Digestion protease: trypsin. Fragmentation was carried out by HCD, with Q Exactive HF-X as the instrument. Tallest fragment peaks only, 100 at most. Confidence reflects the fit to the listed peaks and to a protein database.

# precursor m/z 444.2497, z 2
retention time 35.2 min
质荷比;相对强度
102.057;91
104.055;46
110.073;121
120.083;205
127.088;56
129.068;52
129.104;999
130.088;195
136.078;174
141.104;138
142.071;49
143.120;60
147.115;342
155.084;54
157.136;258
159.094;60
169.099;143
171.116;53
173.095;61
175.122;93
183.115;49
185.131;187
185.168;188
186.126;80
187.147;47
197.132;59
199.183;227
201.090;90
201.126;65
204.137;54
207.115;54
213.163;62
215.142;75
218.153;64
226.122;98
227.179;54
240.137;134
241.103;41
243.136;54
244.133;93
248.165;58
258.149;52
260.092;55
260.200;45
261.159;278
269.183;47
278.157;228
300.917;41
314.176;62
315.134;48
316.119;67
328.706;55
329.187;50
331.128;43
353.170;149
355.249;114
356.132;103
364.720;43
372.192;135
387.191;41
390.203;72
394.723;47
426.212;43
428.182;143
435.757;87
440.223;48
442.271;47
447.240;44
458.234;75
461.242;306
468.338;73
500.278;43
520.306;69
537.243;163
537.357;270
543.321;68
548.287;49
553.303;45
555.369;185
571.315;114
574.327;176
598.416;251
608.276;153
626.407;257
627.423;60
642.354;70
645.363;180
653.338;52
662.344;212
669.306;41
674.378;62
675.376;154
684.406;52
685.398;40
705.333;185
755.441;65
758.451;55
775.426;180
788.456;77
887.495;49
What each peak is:
* 102.057 = a1
* 129.104 = y1-H2O
* 130.088 = y1-NH3
* 147.115 = y1
* 215.142 = a2
* 243.136 = b2
* 244.133 = y2-NH3
* 261.159 = y2
* 314.176 = b3
* 372.192 = y3-H2O
* 390.203 = y3
* 461.242 = y4
* 574.327 = y5
* 645.363 = y6
* 758.451 = y7
* 887.495 = p
Suggested sequence: EIALAENK, high
PTMs: none
Elemental formula: C38H66N10O14
Monoisotopic mass: 886.4760 Da
Bond coverage: 7 of 7
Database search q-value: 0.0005
Protein match: Lipopolysaccharide assembly protein LapA domain-containing protein (MX635_06045, A0AAW8RBQ4)
Organism: Carnobacterium divergens
Residues the ladder does not order: none